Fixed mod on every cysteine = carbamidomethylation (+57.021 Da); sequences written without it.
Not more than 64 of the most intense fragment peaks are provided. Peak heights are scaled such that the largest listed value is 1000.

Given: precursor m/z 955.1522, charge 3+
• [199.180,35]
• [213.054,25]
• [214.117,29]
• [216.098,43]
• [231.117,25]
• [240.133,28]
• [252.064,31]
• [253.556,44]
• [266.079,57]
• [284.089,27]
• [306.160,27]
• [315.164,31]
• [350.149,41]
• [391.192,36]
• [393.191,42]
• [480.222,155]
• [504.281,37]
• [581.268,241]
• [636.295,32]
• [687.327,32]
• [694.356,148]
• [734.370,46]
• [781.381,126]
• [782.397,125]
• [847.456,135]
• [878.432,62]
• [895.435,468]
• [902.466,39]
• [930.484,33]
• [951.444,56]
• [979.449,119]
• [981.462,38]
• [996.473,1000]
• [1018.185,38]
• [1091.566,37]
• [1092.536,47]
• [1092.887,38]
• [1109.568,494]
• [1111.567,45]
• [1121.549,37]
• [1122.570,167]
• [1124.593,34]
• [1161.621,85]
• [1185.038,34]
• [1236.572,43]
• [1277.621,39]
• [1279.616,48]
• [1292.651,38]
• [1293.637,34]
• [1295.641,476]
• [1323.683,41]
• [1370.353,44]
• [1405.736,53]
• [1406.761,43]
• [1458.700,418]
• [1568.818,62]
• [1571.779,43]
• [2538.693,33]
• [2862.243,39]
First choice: FTKDELLTNVMIYWLTNSITSSMR (prob. 99%)
PTMs: none; Chemical formula: C128H203N31O39S2; Precursor error: +1.8 ppm; Intensity explained: 77%; Cleavages seen: 15 of 23; Protein match: microsomal epoxide hydrolase (NEMVEDRAFT_v1g141685, A7T1E2); Position in protein: 307-330; Organism: Nematostella vectensis; Observed mass: 2862.435 Da
Annotation: 214.117 int(NV) | 216.098 int(TN) | 231.117 b2-18 | 306.160 y2 | 315.164 int(TNV) | 350.149 int(YW) | 391.192 y7^2 | 393.191 y3 | 480.222 y4 | 581.268 y5 | 694.356 y6 | 734.370 b6 | 781.381 y7 | 847.456 b7 | 895.435 y8 | 930.484 b8-18 | 979.449 y9-17 | 996.473 y9 | 1091.566 y10-18 | 1092.536 y10-17 | 1109.568 y10 | 1161.621 b10 | 1277.621 y11-18 | 1292.651 b11 | 1295.641 y11 | 1405.736 b12 | 1458.700 y12 | 1568.818 b13 | 1571.779 y13

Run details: Organism: Nematostella vectensis. Proteins were cut into peptides with trypsin. MS/MS acquired on Q Exactive. Where isotope peaks gave a fragment's charge, it was converted to its singly charged m/z.